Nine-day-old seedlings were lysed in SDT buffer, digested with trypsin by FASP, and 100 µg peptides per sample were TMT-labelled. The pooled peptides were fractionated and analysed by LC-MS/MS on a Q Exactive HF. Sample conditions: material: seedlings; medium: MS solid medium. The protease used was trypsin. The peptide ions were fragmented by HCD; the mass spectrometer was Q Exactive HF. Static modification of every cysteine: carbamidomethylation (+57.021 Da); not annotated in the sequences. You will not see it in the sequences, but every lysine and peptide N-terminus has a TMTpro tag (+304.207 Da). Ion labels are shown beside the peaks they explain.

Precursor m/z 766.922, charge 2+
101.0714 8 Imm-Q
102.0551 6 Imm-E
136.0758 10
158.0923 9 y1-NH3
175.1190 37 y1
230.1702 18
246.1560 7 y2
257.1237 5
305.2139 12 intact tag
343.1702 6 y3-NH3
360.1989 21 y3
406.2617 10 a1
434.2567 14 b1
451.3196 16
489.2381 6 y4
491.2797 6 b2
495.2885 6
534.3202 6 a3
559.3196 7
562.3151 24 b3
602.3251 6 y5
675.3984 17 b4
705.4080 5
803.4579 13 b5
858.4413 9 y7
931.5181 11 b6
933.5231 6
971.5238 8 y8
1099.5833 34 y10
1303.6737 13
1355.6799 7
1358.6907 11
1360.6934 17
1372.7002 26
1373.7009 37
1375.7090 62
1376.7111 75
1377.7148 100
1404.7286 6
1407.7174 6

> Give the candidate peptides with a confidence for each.
  EGAIQQLENAR (0.99)

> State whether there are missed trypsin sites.
No site was missed.